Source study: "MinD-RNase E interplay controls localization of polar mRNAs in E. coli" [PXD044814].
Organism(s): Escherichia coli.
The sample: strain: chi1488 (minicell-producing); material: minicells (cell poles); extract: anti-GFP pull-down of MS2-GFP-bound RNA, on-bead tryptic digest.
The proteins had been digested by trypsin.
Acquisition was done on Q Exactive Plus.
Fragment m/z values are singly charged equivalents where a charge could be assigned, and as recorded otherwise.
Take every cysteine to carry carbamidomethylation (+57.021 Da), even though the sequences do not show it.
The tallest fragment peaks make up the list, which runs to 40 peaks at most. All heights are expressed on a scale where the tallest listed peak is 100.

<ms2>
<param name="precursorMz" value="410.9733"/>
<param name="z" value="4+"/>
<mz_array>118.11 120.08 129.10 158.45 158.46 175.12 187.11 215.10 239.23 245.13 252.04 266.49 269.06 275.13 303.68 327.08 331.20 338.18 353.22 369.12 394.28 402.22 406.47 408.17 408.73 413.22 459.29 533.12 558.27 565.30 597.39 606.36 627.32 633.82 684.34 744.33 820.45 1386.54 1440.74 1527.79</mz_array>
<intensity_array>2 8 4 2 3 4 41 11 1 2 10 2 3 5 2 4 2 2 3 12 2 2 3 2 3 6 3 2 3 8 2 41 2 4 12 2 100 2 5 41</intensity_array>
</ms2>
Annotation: 175.12: y1; 413.22: y3; 627.32: y5; 684.34: y6; 1440.74: y12; 1527.79: y13; 565.30: b10++; 406.47: precursor-H2O++++; 338.18: internal VTH
Peptide call: LSERKETLGDVTHR
Posterior probability: 99%
Close rivals: none
PTMs: none; Chemical formula: C68H117N23O24; Calculated monoisotopic mass: 1639.8642 Da; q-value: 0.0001; Protein match: Signal peptidase I (lepB, P00803); Location: 224-237; Neutral mass: 1639.864 Da; Stretches of unproven order: E3-L8, T12-H13